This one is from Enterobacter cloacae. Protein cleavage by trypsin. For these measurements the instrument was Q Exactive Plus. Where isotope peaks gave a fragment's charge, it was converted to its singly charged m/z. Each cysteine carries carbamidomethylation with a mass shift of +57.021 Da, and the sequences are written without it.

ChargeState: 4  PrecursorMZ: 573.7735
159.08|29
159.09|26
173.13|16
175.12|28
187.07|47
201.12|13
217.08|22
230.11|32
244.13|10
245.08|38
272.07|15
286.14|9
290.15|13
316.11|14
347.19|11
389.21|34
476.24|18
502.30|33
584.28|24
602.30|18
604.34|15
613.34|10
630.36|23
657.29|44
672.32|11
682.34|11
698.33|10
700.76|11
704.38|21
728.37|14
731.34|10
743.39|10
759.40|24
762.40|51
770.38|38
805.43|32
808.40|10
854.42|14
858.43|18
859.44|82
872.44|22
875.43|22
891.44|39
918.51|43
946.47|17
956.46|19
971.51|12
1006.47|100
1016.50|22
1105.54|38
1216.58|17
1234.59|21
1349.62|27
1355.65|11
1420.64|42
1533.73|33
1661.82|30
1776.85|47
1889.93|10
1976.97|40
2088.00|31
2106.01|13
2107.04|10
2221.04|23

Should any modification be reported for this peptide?
None to report.

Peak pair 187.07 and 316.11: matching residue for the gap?
For a gap of 129.04, the match is glutamate (E), with residue mass 129.04.

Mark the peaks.
a2: 159.08
int SI-CO: 173.13
b2: 187.07
int SI: 201.12
int ES: 217.08
int DK: 244.13
int DE: 245.08
b3: 316.11
y3: 347.19
y4: 476.24
y5: 604.34
y7: 762.40
b8-H2O: 854.42
b8: 872.44
y8: 891.44
y9: 1006.47
y10: 1105.54
y11-H2O: 1216.58
y11: 1234.59
y12: 1349.62
y13: 1420.64
y14: 1533.73
y15: 1661.82
y16: 1776.85
y17: 1889.93
y18: 1976.97
y19-H2O: 2088.00
y19: 2106.01
y20: 2221.04

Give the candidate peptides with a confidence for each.
ADESIDKLADEVDESAKEAEK
Conf.: 0.99

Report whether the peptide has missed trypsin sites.
Uncut after K7 and K17; total 2.